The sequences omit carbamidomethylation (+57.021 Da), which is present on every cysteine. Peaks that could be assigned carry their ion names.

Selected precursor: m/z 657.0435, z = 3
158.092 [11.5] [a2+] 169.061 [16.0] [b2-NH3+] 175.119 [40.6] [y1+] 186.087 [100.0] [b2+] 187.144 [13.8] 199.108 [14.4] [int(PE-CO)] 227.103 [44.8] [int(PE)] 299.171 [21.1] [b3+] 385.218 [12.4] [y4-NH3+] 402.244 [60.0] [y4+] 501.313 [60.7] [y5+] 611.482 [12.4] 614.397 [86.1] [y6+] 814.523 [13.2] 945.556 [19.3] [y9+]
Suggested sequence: ANLLTLTAPEMTVLVGGLR
Reliability: fairly confident, 90%
Formula: C87H153N23O26S; Error: +0.5 ppm; Backbone bonds with an ion: 7 of 18; Precursor neutral mass: 1968.109 Da; Order not fixed by the main ion series: A1-N2, L4-E10, M11-V13, G16-L18

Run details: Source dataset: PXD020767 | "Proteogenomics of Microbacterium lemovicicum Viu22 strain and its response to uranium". Source species: Microbacterium sp. LEw-1055. Conditions of this sample: strain: Viu22. Digestion enzyme: trypsin. Tandem mass spectra were obtained on Q Exactive HF.